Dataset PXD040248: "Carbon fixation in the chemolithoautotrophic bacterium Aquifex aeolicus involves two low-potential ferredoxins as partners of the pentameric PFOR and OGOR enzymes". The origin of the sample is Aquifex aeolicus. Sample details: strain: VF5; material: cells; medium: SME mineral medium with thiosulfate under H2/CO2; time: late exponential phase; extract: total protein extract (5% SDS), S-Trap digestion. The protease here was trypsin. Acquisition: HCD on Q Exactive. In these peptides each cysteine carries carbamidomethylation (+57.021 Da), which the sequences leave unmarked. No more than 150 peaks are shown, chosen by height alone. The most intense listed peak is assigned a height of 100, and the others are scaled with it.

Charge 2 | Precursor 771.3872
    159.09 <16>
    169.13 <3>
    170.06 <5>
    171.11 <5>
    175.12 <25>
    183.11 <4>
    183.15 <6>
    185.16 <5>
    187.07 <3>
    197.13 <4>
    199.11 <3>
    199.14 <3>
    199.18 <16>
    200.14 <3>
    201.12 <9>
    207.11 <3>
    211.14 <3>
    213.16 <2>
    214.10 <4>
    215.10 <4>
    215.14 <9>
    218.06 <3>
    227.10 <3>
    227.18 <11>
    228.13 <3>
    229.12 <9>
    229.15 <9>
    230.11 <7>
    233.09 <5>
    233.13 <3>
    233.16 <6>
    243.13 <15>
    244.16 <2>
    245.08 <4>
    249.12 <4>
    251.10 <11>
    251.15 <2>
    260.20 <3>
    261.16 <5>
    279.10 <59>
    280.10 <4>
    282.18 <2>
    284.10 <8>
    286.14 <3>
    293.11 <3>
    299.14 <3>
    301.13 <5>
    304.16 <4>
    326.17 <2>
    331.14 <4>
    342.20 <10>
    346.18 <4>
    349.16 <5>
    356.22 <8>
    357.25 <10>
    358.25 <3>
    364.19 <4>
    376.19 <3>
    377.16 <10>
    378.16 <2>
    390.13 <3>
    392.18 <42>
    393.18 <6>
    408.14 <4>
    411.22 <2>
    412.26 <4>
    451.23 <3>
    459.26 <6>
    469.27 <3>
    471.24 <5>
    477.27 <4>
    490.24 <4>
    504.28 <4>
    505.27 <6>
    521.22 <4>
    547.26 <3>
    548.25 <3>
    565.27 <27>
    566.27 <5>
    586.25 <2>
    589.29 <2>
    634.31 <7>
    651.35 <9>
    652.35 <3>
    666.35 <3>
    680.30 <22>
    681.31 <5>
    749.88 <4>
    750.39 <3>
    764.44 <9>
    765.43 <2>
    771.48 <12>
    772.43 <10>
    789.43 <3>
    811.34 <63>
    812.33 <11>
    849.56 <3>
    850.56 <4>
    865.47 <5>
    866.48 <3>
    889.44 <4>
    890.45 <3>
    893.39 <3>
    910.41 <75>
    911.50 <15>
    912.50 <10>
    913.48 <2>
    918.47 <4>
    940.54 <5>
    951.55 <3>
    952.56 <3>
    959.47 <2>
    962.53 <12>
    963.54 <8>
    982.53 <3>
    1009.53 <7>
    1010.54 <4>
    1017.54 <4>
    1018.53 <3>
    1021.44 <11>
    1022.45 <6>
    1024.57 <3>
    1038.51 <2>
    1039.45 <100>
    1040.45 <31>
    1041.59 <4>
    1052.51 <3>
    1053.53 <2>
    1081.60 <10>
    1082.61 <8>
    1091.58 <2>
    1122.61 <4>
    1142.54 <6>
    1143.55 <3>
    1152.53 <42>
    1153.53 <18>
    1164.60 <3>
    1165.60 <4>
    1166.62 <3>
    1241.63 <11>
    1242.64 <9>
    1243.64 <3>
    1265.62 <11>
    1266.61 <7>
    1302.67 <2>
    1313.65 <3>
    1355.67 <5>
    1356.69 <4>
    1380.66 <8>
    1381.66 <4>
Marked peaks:
175.12 y1 +R
504.28 y4 +TLD
651.35 y5 +F
764.44 y6 +L
911.50 y7 +F
1081.60 y9 +GI
1241.63 y10 +C
1355.67 y11 +N
301.13 b2 +WN
284.10 b2-17
159.09 imm W
652.35 y5 M+1
912.50 y7 M+1
1082.61 y9 M+1
1242.64 y10 M+1
1243.64 y10 M+2
1356.69 y11 M+1
Candidate peptides:
1) WNCGIFLFTLDR, probability 90%
Mods: only the fixed ones; Calculated mass: 1540.7497 Da; Mass error: +6.6 ppm; Share of listed intensity explained: 13%; Bond coverage: 8 of 11; Termini: one end was not made by the enzyme; Residues the ladder does not order: G4-I5, T9-D11